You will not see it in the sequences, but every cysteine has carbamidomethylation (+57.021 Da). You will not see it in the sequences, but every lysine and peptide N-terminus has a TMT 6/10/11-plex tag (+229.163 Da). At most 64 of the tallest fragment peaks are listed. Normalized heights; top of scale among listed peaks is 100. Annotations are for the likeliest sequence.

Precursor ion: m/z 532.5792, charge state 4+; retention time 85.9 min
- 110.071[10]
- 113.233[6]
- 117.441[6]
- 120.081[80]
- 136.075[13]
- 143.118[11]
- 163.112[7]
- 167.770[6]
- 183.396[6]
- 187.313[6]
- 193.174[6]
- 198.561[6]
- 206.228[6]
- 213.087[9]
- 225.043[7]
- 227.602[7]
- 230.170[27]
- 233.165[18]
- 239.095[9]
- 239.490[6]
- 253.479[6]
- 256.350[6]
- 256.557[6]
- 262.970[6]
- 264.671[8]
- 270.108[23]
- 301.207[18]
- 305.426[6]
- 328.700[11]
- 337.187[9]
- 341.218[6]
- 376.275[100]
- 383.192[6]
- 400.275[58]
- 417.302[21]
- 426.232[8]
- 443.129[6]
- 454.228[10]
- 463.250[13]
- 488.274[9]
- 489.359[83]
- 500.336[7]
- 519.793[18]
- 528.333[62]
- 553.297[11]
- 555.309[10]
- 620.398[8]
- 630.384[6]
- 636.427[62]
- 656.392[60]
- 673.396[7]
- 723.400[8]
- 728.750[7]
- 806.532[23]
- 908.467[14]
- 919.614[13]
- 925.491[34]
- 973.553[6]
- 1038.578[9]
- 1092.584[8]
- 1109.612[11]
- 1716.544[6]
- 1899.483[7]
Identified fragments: y1 (376.275), y2 (489.359), y3 (636.427), y5 (806.532), y6 (919.614), b1 (301.207), b2 (400.275), b3 (528.333), b4 (656.392), b7 (925.491), b8 (1038.578), b9 (1109.612), b7-NH3 (908.467), b9-NH3 (1092.584), a3 (500.336), int(PD) (213.087), int(PDG) (270.108), int(GLAV) (341.218), int(PDGL) (383.192), int(PDGLA) (454.228), int(PDGLAV) (553.297), imm F (120.081), intact tag (230.170)
Assignment: AVQQPDGLAVLGIFLK - very high
Modified residues: only the fixed ones
Chemical formula: C94[13C]8H169N21[15N]2O25
Calculated monoisotopic mass: 2126.2869 Da
Error: +0.4 ppm
Explained intensity: 69%
Source protein: Carbonic anhydrase 2 (Ca2, P00920)
Location: 133-148
Species: Mus musculus
Order taken from the database: P5-G7, G12-I13

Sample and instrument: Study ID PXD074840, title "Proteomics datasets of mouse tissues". Sample species: Mus musculus. Sample conditions: strain: C57BL/6N; sex: male and female mixed in TMT set. Proteolytic enzyme: trypsin. Fragmentation was carried out by HCD, with Orbitrap Exploris 240 as the instrument.